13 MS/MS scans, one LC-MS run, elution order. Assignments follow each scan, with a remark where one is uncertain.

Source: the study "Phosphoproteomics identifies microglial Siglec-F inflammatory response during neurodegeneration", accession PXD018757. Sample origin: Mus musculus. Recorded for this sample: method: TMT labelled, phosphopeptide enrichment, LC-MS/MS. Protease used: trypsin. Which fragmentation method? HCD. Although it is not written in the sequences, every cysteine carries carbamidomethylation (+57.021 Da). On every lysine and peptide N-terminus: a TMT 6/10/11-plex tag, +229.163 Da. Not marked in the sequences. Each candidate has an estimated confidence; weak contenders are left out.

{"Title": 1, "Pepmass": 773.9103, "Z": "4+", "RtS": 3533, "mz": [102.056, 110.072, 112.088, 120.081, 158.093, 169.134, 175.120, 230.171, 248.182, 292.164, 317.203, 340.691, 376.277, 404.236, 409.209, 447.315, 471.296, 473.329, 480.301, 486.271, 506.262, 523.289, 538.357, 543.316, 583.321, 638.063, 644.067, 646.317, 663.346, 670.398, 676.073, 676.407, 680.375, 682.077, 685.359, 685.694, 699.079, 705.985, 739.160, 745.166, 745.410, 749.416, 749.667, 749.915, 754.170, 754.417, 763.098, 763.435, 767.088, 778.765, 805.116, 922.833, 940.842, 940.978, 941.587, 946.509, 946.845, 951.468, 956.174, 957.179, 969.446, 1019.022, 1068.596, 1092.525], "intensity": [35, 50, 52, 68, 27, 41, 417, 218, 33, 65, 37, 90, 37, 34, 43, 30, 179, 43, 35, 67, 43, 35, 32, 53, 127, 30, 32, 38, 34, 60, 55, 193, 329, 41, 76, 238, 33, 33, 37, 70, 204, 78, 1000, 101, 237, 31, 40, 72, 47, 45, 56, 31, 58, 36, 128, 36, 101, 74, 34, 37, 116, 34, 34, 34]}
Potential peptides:
* SSPKT[+79.9663]PPRRPVPVADCEPPPVDR 85%
* SS[+79.9663]PKTPPRRPVPVADCEPPPVDR 5%
Positional isomers that this scan does not fully resolve.
Explained peaks for the first candidate:
175.120	y1
486.271	y4
583.321	y5
292.164	y5++
680.375	y6
340.691	y6++
969.446	y8
685.359	y18+++
317.203	b1
404.236	b2
158.093	y1-NH3
663.346	y6-NH3
1019.022	y18-NH3++
941.587	b5-H3PO4
471.296	b5-H3PO4++
749.416	parent-H3PO4++++
409.209	internal PPVD
506.262	internal PPPVD
102.056	Imm-E
112.088	Imm-R-NH3
230.171	tag ion

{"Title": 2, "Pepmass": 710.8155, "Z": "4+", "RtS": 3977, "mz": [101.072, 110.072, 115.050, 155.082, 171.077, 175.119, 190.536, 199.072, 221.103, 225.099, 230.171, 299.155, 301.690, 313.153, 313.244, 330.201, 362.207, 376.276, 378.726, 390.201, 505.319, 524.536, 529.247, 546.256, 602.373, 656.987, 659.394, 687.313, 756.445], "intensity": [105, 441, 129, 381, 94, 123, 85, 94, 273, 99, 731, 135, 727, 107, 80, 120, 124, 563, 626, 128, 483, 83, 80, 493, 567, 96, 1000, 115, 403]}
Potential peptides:
* CSS[+79.9663]PVDM[+15.9949]DHSNAEGGQSPGPEK 70%
* CS[+79.9663]SPVDM[+15.9949]DHSNAEGGQSPGPEK 10%
* something else 20%
Positional isomers that this scan does not fully resolve.
Explained peaks for the first candidate:
376.276	y1
505.319	y2
602.373	y3
301.690	y3++
659.394	y4
330.201	y4++
756.445	y5
378.726	y5++
390.201	b1
546.256	b3-H3PO4
362.207	a1
115.050	internal GG
155.082	internal PG
225.099	internal HS
313.153	internal QSP
101.072	Imm-Q
110.072	Imm-H
230.171	tag ion

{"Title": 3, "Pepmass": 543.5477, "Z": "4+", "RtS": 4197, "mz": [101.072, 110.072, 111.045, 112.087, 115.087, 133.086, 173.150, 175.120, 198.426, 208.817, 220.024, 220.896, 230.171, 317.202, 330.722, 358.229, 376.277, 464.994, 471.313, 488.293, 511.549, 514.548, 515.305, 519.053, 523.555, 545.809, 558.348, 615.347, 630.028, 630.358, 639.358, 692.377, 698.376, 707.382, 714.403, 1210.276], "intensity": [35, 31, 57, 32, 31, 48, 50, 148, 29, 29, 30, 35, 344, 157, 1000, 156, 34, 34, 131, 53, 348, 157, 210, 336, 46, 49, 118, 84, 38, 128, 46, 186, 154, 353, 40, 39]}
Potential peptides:
* GALSSS[+79.9663]LRDLSDAGKR 50%
* GALSS[+79.9663]SLRDLSDAGKR 45%
Positional isomers that this scan does not fully resolve.
Explained peaks for the first candidate:
175.120	y1
330.722	y4++
488.293	y7++
545.809	y8++
358.229	b2
471.313	b3
558.348	b4
615.347	y9-NH3++
714.403	b6-H3PO4
707.382	b12-H3PO4++
519.053	parent-H3PO4++++
112.087	Imm-R-NH3
230.171	tag ion

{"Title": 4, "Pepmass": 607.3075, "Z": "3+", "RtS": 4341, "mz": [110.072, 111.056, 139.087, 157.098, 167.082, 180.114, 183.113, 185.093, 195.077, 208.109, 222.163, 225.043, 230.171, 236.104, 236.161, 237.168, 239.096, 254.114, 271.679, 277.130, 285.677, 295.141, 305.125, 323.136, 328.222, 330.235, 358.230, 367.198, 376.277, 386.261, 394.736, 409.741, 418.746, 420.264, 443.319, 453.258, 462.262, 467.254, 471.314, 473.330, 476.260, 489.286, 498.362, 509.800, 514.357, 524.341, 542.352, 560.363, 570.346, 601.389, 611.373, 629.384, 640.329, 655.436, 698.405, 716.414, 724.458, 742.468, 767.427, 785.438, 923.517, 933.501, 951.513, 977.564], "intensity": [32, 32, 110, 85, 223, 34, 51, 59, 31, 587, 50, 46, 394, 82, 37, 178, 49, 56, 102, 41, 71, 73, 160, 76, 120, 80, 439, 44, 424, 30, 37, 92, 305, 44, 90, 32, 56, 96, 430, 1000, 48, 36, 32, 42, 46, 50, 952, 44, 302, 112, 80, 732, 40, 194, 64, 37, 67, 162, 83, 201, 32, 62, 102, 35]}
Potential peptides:
* QIASSS[+79.9663]PSLS[+79.9663]PK 95%
Explained peaks:
376.277	y1
473.330	y2
237.168	y2++
640.329	y3
358.230	b1
471.314	b2
542.352	b3
629.384	b4
716.414	b5
271.679	y3-H3PO4++
655.436	y4-H3PO4
328.222	y4-H3PO4++
742.468	y5-H3PO4
420.264	y6-H3PO4++
524.341	b3-H2O
611.373	b4-H2O
698.405	b5-H2O
785.438	b6-H3PO4
330.235	a1
443.319	a2
514.357	a3
601.389	a4
157.098	internal PS-CO
167.082	internal PS-H2O
185.093	internal PS
230.171	tag ion

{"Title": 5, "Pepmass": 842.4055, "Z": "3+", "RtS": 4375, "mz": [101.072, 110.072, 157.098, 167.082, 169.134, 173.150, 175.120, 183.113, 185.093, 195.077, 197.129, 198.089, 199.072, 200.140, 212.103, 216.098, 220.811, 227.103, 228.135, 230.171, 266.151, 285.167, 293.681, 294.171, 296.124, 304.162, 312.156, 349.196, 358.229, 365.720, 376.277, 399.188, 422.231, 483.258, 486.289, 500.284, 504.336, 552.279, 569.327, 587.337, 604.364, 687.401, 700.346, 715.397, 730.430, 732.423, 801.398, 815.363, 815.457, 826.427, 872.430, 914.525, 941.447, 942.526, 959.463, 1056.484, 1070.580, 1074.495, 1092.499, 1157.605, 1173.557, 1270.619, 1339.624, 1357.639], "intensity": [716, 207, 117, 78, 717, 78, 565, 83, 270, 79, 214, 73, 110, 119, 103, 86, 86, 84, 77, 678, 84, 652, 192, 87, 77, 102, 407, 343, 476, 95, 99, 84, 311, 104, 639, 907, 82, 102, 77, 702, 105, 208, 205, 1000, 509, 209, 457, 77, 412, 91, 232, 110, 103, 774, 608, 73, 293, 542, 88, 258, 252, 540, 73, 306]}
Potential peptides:
* QQTQQVQSPVDSATMS[+79.9663]PVER 99%
Explained peaks:
175.120	y1
304.162	y2
500.284	y4
358.229	b1
486.289	b2
587.337	b3
715.397	b4
942.526	b6
1070.580	b7
1157.605	b8
483.258	y4-NH3
700.346	y6-H3PO4
801.398	y7-H3PO4
872.430	y8-H3PO4
959.463	y9-H3PO4
1074.495	y10-H3PO4
1173.557	y11-H3PO4
1270.619	y12-H3PO4
1357.639	y13-H3PO4
569.327	b3-H2O
826.427	b5-NH3
687.401	a4
914.525	a6
157.098	internal SP-CO
167.082	internal SP-H2O
169.134	internal PV-CO
185.093	internal SP
197.129	internal PV
198.089	internal QS-H2O
200.140	internal QV-CO
216.098	internal QS
228.135	internal QV
312.156	internal PVD
399.188	internal SPVD
101.072	Imm-Q
230.171	tag ion

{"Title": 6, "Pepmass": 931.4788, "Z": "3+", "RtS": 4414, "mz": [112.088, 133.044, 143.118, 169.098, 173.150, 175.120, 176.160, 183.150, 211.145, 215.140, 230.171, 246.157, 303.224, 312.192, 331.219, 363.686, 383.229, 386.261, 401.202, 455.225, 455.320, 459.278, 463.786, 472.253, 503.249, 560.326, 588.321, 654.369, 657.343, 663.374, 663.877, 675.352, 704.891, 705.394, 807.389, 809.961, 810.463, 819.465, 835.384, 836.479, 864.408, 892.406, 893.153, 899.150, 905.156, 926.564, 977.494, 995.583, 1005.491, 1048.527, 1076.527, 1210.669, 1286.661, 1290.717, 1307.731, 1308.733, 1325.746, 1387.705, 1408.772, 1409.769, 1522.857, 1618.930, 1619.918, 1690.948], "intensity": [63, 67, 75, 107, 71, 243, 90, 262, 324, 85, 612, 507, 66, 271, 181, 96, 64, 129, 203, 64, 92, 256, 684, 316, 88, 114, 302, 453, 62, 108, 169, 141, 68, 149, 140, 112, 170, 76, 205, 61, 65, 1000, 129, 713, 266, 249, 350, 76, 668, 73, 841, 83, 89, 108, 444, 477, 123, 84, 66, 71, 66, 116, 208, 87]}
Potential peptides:
* TQESCGIAPLTPSQS[+79.9663]PKPEAR 95%
Explained peaks:
175.120	y1
246.157	y2
472.253	y4
926.564	y6
463.786	y6++
331.219	b1
459.278	b2
588.321	b3
675.352	b4
835.384	b5
892.406	b6
1005.491	b7
1076.527	b8
1286.661	b10
1387.705	b11
455.225	y4-NH3
995.583	y7-H3PO4
1210.669	y9-H3PO4
1307.731	y10-H3PO4
654.369	y10-H3PO4++
1408.772	y11-H3PO4
704.891	y11-H3PO4++
1618.930	y13-H3PO4
809.961	y13-H3PO4++
657.343	b4-H2O
303.224	a1
560.326	a3
807.389	a5
864.408	a6
977.494	a7
1048.527	a8
169.098	internal AP
183.150	internal PL-CO
211.145	internal PL
215.140	internal LT
312.192	internal PLT
383.229	internal APLT
455.320	internal PK
112.088	Imm-R-NH3
133.044	Imm-C(cam)
230.171	tag ion
810.463	y13-H3PO4++ isotope
1308.733	y10-H3PO4 isotope
1409.769	y11-H3PO4 isotope

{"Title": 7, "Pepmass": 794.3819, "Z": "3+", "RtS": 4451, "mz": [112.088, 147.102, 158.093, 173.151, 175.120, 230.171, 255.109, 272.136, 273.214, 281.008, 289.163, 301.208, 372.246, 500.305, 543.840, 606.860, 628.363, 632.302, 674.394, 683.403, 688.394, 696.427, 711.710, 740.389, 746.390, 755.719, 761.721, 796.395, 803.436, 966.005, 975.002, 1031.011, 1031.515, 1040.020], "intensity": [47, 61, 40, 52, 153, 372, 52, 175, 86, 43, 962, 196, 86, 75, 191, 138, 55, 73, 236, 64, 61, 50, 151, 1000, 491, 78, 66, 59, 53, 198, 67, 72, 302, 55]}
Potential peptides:
* AAQQTKGS[+79.9663]YM[+15.9949]EVEDNR 90%
Explained peaks:
175.120	y1
289.163	y2
632.302	y5
301.208	b1
372.246	b2
500.305	b3
628.363	b4
543.840	b6++
158.093	y1-NH3
272.136	y2-NH3
606.860	b8-H3PO4++
688.394	b9-H3PO4++
273.214	a1
761.721	parent-H3PO4+++
112.088	Imm-R-NH3
230.171	tag ion

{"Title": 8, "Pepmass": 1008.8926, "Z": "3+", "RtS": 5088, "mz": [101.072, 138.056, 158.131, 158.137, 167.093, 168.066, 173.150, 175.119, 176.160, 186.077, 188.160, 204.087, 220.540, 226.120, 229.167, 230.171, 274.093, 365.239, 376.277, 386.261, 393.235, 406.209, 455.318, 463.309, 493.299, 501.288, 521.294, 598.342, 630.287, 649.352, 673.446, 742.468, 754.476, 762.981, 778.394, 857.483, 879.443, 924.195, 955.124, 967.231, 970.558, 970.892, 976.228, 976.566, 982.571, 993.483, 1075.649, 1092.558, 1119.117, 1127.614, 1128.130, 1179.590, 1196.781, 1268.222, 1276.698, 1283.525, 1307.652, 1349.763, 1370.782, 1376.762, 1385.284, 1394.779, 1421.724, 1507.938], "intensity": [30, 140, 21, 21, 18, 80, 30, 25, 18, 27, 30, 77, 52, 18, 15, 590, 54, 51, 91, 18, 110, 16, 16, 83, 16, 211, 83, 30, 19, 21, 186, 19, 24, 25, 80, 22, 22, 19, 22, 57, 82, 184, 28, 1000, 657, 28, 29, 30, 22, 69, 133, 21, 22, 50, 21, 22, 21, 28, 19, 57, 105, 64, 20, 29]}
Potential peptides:
* YQQETNVSQLPGRPKS[+79.9663]PLSK 98%
Explained peaks:
376.277	y1
463.309	y2
673.446	y4
393.235	b1
521.294	b2
649.352	b3
778.394	b4
879.443	b5
993.483	b6
1092.558	b7
1179.590	b8
1307.652	b9
742.468	y5-H3PO4
1196.781	y7-H3PO4
1127.614	b16-H3PO4++
365.239	a1
493.299	a2
976.228	parent-H3PO4+++
101.072	Imm-Q
230.171	tag ion

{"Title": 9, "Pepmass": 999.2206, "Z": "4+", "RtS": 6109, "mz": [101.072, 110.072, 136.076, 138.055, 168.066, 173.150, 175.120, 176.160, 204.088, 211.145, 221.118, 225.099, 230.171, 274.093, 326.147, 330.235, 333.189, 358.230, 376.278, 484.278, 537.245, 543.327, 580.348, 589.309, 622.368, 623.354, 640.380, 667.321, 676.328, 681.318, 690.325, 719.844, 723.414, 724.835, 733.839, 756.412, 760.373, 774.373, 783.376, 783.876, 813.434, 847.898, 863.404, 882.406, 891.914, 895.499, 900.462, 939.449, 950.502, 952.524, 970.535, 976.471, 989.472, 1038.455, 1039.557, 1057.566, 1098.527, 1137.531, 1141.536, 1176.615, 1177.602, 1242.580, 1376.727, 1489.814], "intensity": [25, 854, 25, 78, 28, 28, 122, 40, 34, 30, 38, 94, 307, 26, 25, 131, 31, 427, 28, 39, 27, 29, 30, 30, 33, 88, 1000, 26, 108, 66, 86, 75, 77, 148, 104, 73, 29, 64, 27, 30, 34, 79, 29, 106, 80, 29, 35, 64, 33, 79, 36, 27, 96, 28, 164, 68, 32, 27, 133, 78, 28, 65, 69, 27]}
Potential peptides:
* QPTAEGSGS[+79.9663]DTHSVESLTAQNLSLHSGTAT[+79.9663]PPLTGR 70%
* QPTAEGS[+79.9663]GSDTHSVESLTAQNLSLHSGTAT[+79.9663]PPLTGR 10%
* QPTAEGSGSDT[+79.9663]HSVESLTAQNLSLHSGTAT[+79.9663]PPLTGR 10%
* something else 10%
Positional isomers that this scan does not fully resolve.
Explained peaks for the first candidate:
175.120	y1
333.189	y3
543.327	y5
640.380	y6
1137.531	y11
358.230	b1
756.412	b5
813.434	b6
900.462	b7
622.368	y6-H2O
623.354	y6-NH3
723.414	y7-H3PO4
895.499	y9-H3PO4
952.524	y10-H3PO4
1039.557	y11-H3PO4
1176.615	y12-H3PO4
1376.727	y14-H3PO4
1489.814	y15-H3PO4
1141.536	b10-H3PO4
1242.580	b11-H3PO4
690.325	b12-H3PO4++
733.839	b13-H3PO4++
783.376	b14-H3PO4++
847.898	b15-H3PO4++
1038.455	b18-H2O++
330.235	a1
211.145	internal PL
225.099	internal HS
326.147	internal THS
101.072	Imm-Q
110.072	Imm-H
230.171	tag ion
783.876	b14-H3PO4++ isotope

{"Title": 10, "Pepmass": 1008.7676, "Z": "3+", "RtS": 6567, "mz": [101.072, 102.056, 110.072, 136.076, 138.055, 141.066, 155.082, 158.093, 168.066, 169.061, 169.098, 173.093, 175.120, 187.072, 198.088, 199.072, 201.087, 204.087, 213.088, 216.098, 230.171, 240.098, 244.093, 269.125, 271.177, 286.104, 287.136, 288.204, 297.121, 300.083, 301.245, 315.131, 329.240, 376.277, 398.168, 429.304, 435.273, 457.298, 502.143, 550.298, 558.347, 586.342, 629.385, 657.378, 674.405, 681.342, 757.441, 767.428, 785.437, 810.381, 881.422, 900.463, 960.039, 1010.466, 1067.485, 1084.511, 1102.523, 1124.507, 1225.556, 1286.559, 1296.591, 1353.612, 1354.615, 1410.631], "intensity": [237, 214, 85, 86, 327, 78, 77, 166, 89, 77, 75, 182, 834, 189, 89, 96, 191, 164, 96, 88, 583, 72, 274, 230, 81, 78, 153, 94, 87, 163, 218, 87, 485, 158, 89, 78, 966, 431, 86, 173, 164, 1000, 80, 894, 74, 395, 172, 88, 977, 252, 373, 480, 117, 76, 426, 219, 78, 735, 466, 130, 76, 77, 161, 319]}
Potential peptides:
* VQEAQDSDS[+79.9663]DTEGGATGGEAEMDFLR 60%
* VQEAQDS[+79.9663]DSDTEGGATGGEAEMDFLR 20%
* VQEAQDSDSDT[+79.9663]EGGATGGEAEMDFLR 15%
Positional isomers that this scan does not fully resolve.
Explained peaks for the first candidate:
175.120	y1
288.204	y2
435.273	y3
550.298	y4
681.342	y5
810.381	y6
881.422	y7
1010.466	y8
1067.485	y9
1124.507	y10
1225.556	y11
1296.591	y12
1353.612	y13
1410.631	y14
329.240	b1
457.298	b2
586.342	b3
657.378	b4
785.437	b5
900.463	b6
1102.523	b8
158.093	y1-NH3
271.177	y2-NH3
767.428	b5-H2O
1084.511	b8-H2O
301.245	a1
429.304	a2
558.347	a3
629.385	a4
757.441	a5
155.082	internal AT-H2O
169.061	internal EG-H2O
173.093	internal AT
187.072	internal EG
198.088	internal TGG-H2O
201.087	internal EA
216.098	internal TGG
244.093	internal QD
287.136	internal GGAT
315.131	internal AQD
101.072	Imm-Q
102.056	Imm-E
230.171	tag ion

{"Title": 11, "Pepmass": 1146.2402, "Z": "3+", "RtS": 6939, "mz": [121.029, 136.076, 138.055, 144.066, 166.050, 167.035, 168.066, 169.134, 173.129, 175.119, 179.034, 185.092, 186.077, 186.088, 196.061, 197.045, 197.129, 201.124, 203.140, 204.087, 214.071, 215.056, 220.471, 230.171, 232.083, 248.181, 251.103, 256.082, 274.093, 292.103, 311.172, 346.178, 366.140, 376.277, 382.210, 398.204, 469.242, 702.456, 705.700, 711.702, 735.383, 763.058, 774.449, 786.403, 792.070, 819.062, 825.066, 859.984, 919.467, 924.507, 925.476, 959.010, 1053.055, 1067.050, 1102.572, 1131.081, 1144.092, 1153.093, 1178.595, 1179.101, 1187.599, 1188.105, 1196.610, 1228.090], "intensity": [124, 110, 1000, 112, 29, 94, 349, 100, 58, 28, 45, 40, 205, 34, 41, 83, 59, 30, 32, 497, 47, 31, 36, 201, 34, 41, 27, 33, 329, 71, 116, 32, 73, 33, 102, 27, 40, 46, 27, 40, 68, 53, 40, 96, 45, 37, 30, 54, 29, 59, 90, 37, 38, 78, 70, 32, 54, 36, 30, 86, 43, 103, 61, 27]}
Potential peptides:
* KDKEETEGNES[+79.9663]SEATSPVNAIYSLA 70%
* KDKEETEGNESS[+79.9663]EATSPVNAIYSLA 20%
Positional isomers that this scan does not fully resolve.
Explained peaks for the first candidate:
203.140	y2
702.456	b2
774.449	b7++
859.984	b9++
924.507	b10++
959.010	b11-H3PO4++
1067.050	b13-H3PO4++
1102.572	b14-H3PO4++
1153.093	b15-H3PO4++
1196.610	b16-H3PO4++
136.076	Imm-Y
230.171	tag ion

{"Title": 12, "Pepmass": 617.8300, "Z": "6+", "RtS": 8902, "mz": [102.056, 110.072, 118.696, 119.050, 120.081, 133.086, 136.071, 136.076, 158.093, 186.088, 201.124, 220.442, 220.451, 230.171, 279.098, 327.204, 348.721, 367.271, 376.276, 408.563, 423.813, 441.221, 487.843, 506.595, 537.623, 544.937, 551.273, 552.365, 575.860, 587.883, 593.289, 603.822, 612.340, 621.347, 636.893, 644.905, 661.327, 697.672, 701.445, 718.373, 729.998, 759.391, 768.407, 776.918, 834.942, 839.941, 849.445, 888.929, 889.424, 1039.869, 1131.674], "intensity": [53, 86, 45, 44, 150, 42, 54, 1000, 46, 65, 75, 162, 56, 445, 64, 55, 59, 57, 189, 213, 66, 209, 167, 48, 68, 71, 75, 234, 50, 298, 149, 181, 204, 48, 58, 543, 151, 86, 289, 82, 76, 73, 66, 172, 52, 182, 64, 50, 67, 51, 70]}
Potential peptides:
* LRPSRS[+79.9663]AEDLTDGSYDDILNAEQLKK 55%
* LRPS[+79.9663]RSAEDLTDGSYDDILNAEQLKK 45%
Positional isomers that this scan does not fully resolve.
Explained peaks for the first candidate:
376.276	y1
367.271	y2++
423.813	y3++
487.843	y4++
552.365	y5++
587.883	y6++
644.905	y7++
701.445	y8++
661.327	b9++
441.221	b9+++
729.998	b17+++
612.340	b9-H3PO4++
759.391	b11-H2O++
776.918	b12-H3PO4++
888.929	b14-H2O++
889.424	b14-NH3++
158.093	internal NA-CO
186.088	internal NA
279.098	internal YD
102.056	Imm-E
136.076	Imm-Y
230.171	tag ion

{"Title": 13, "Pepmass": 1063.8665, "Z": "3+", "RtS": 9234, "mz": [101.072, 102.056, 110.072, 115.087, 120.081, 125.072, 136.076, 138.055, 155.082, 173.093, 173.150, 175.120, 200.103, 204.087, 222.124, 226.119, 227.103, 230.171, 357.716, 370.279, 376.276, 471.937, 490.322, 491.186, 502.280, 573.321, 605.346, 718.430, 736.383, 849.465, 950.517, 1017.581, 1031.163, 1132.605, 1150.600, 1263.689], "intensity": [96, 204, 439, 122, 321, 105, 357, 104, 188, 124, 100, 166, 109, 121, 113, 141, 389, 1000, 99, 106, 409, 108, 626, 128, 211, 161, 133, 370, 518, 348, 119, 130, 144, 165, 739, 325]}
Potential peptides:
* TGNAYLTAELST[+79.9663]PDGSVADGEILDNK 60%
* TGNAYLTAELSTPDGS[+79.9663]VADGEILDNK 20%
* TGNAYLTAELS[+79.9663]TPDGSVADGEILDNK 15%
Positional isomers that this scan does not fully resolve.
Explained peaks for the first candidate:
376.276	y1
490.322	y2
605.346	y3
718.430	y4
1017.581	y7
1132.605	y8
502.280	b3
573.321	b4
736.383	b5
849.465	b6
950.517	b7
1150.600	b9
1263.689	b10
155.082	internal TA-H2O
173.093	internal TA
102.056	Imm-E
136.076	Imm-Y
230.171	tag ion